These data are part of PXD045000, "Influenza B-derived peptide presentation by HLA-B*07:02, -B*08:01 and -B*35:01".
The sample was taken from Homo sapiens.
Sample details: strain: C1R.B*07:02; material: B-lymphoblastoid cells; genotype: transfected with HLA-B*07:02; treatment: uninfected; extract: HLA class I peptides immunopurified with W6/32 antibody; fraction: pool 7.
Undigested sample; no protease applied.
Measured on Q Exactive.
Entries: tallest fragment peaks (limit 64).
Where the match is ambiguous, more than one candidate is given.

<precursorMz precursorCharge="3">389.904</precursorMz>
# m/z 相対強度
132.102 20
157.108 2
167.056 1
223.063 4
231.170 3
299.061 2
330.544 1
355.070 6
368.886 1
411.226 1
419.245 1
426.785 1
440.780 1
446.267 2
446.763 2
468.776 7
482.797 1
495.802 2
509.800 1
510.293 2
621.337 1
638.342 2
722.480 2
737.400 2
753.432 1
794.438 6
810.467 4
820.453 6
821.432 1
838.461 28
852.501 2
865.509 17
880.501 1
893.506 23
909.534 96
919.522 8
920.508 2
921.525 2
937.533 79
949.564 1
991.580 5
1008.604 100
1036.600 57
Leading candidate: RPGGNRVTVVL
ID confidence: 0.90
PTMs: none | Calculated mass: 1166.6884 Da | Share of listed intensity explained: 80% | Bond coverage: 4 of 10 | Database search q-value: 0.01 | Protein: Adenylosuccinate synthetase isozyme 2 (ADSS2, P30520) | Organism: Homo sapiens | Precursor neutral mass: 1166.690 Da | Order taken from the database: R1-R6, V7-T8
Assigned peaks: 132.102 -> y1, 231.170 -> y2, 411.226 -> b8-NH3^2, 509.800 -> b10-H2O^2, 510.293 -> b10-NH3^2, 638.342 -> b6, 810.467 -> a8, 820.453 -> b8-H2O, 821.432 -> b8-NH3, 838.461 -> b8, 909.534 -> a9, 919.522 -> b9-H2O, 920.508 -> b9-NH3, 937.533 -> b9, 1008.604 -> a10, 1036.600 -> b10